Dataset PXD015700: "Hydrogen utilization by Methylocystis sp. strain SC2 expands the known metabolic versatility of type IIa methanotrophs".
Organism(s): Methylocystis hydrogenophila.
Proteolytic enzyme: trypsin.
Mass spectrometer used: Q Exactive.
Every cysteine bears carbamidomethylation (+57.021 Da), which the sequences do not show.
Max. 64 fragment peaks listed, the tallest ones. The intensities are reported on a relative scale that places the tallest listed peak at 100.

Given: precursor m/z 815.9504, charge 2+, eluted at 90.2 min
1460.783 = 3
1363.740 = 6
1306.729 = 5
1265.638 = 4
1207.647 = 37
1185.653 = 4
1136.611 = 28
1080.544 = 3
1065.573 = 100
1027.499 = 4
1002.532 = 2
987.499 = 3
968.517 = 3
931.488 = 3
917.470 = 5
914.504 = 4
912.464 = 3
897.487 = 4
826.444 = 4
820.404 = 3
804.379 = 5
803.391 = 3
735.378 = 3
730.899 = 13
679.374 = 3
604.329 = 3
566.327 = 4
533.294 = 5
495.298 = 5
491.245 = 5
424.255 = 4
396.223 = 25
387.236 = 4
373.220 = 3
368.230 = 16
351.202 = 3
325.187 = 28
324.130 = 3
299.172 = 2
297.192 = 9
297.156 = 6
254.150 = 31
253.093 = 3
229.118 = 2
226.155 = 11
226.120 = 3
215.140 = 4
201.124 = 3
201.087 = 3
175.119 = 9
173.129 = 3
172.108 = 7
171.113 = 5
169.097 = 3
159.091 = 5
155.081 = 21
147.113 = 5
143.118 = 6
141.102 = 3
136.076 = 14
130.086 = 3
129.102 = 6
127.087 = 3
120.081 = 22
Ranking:
  VAPGVAAPAAFLVYER (near certain)
Modified residues: none
Chemical formula: C77H119N19O20
Calculated mass: 1629.8879 Da
Explained intensity: 74%
Order not fixed by the main ion series: V1-A2, L12-E15
Ion assignments: 1065.573 (y_9) | 1207.647 (y_11) | 254.150 (int. PGV) | 325.187 (b_4) | 1136.611 (y_10) | 396.223 (int. PGVAA) | 120.081 (F immonium) | 155.081 (int. PG) | 136.076 (Y immonium) | 730.899 (y_14^2) | 297.192 (a_4) | 175.119 (y_1) | 143.118 (a_2) | 1363.740 (y_13) | 1306.729 (y_12) | 171.113 (b_2) | 533.294 (y_9^2) | 495.298 (b_6) | 566.327 (b_7) | 424.255 (b_5) | 897.487 (y_7) | 826.444 (y_6) | 169.097 (int. AP) | 1460.783 (y_14) | 604.329 (y_11^2) | 968.517 (y_8) | 141.102 (int. AP-28) | 127.087 (int. PG-28) | 679.374 (y_5) | 226.120 (int. APG) | 299.172 (int. GVAA)